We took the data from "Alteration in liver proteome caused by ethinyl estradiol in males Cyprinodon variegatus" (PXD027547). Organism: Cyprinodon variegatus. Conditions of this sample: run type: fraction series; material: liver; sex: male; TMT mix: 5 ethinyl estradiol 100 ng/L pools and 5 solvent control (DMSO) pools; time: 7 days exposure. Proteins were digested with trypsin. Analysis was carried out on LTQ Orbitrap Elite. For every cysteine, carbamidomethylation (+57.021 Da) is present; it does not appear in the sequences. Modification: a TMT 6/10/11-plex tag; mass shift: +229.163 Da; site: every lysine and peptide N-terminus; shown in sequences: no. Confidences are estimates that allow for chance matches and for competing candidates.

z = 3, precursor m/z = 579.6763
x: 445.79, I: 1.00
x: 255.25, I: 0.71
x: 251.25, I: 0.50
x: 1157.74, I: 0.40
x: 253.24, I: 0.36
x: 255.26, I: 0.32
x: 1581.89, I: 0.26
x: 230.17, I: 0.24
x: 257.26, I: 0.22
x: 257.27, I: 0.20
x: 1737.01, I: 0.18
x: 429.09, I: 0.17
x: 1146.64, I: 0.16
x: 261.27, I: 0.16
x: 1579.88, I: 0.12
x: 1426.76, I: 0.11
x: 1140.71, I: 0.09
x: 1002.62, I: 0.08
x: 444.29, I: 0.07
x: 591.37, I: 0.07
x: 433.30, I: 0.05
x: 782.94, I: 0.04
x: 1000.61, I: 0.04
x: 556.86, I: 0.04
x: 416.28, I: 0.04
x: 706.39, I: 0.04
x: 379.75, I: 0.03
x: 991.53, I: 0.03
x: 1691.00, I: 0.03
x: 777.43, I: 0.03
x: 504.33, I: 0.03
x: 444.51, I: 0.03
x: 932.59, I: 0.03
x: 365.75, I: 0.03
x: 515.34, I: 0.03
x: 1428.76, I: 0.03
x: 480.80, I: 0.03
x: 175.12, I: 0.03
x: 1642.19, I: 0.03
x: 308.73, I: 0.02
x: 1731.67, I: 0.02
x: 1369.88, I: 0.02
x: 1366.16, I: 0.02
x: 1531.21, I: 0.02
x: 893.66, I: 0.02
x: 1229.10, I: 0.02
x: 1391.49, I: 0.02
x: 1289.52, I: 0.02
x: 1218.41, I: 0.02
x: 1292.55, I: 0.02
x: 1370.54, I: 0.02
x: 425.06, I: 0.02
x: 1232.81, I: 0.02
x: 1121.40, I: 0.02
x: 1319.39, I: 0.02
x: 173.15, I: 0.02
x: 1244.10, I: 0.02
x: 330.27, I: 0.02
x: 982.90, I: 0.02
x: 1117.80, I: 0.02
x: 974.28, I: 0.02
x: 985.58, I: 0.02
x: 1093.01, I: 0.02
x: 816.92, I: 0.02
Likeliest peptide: GKNTTADSAGK
ID confidence: 0.90
Precursor mass error: +1.9 ppm; Explained intensity: 13%; Order not fixed by the main ion series: G1-N3, G10-K11
Peaks accounted for: 230.17 (cleaved tag); 379.75 (b3²⁺); 433.30 (y2); 480.80 (b5²⁺); 504.33 (y3); 591.37 (y4); 706.39 (y5); 777.43 (y6); 1146.64 (b7); 1737.01 (p)